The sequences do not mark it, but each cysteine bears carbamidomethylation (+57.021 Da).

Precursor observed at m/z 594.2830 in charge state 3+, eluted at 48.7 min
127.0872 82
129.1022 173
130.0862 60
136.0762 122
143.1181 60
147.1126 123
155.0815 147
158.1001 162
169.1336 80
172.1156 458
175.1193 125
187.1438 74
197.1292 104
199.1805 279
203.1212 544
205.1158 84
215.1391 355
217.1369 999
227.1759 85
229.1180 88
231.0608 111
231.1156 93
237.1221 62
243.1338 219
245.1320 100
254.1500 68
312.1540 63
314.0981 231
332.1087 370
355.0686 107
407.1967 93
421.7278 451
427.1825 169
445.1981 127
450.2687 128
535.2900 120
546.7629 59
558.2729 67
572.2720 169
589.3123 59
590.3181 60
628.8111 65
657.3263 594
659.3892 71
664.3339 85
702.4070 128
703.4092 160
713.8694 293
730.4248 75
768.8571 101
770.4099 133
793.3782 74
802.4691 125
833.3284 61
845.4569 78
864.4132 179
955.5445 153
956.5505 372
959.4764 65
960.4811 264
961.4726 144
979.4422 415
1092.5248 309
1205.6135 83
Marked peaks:
- 129.10: y1-H2O
- 130.09: y1-NH3
- 147.11: y1
- 217.14: a2
- 245.13: b2
- 314.10: DDT-H2O internal
- 332.11: DDT internal
- 407.20: y3
- 535.29: y4
- 546.76: y9++
- 664.33: y5
- 768.86: y13++
- 793.38: y6
- 864.41: y7
- 979.44: y8
- 1092.52: y9
- 1205.61: y10
Suggested sequence: MIDDTLLDAEEKMEK
Confidence in the match: 99%
Lower-ranked matches: none
Chemical formula: C74H125N17O29S2; Calculated mass: 1779.8271 Da; Precursor mass error: +0.1 ppm; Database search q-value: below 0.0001; Source protein: Ribosome-recycling factor (frr, Q0RDQ6); Taxon: Frankia alni; Stretches of unproven order: M1-I2, D3-T5, M13-E14

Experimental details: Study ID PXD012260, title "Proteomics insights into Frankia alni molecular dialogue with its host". Organism(s): Frankia alni ACN14a. Recorded for this sample: strain: ACN14a. The proteins had been digested by trypsin. Note that the instrument was Q Exactive.